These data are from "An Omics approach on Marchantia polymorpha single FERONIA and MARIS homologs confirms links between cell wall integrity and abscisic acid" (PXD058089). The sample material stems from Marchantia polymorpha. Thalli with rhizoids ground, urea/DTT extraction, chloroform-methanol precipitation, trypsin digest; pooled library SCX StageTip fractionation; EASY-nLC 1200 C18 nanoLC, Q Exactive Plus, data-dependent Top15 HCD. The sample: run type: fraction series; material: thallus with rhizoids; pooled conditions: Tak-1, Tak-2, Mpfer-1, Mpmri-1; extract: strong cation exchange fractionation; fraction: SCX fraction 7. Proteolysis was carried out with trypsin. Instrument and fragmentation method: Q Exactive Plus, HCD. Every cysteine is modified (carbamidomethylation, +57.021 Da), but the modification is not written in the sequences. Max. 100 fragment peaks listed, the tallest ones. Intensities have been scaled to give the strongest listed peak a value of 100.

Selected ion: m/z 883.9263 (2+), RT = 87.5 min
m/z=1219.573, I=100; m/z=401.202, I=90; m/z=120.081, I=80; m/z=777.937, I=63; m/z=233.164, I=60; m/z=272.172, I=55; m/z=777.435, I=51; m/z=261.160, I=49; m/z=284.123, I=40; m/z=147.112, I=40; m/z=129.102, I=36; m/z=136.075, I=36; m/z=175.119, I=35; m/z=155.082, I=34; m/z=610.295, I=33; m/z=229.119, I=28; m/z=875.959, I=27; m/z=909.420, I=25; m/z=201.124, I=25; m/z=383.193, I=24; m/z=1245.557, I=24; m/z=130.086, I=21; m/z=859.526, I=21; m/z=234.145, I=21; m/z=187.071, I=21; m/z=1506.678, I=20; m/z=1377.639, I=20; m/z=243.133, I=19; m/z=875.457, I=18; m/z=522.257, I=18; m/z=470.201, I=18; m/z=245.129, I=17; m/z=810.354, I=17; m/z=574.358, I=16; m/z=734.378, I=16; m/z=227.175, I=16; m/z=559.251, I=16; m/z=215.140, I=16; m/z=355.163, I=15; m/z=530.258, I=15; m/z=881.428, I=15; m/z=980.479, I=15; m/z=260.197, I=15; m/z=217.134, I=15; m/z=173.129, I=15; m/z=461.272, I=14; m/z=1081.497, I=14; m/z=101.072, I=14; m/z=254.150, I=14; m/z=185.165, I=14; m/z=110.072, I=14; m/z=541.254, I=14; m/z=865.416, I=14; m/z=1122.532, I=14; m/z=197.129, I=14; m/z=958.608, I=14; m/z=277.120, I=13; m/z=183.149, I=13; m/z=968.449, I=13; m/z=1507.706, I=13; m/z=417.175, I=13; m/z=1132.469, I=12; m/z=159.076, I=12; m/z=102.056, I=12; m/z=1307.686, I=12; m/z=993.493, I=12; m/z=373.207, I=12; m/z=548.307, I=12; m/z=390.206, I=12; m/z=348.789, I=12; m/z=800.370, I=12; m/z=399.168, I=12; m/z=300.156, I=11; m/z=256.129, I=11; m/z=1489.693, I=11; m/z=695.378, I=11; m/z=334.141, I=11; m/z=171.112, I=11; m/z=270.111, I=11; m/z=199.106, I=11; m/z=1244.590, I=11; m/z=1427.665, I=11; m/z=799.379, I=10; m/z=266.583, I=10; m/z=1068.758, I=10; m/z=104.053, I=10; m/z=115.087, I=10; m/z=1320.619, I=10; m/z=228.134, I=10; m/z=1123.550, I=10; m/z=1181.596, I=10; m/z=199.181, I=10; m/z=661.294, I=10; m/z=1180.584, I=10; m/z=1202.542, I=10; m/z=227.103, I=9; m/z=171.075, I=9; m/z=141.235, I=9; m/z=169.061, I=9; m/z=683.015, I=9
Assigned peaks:
101.072 Imm-Q
102.056 Imm-E
104.053 Imm-M
120.081 Imm-F
129.102 y1-H2O
130.086 y1-NH3
147.112 y1
233.164 a2
234.145 y2
256.129 internal-GTP
261.160 b2
334.141 internal-FEG
355.163 internal-PEQ
390.206 b3
530.258 b5-H2O
548.307 y5
610.295 y10^2
734.378 y6
865.416 y7
993.493 y8
1122.532 y9
1202.542 b10-NH3
1219.573 y10
1320.619 y11
1377.639 y12
1489.693 y13-NH3
1506.678 y13
Hits: {"LFEGTPEQMWNSLSK": "98%"}
Theoretical neutral mass: 1765.8345 Da | Explained intensity: 34% | Bonds covered: 11 of 14 | Protein: hydroxyacylglutathione hydrolase (AXG93_2788s1030, A0A176WGY1) | Location: 240-254 | Organism: Marchantia polymorpha | Measured neutral mass: 1765.838 Da | Order not fixed by the main ion series: L1-F2, N11-L13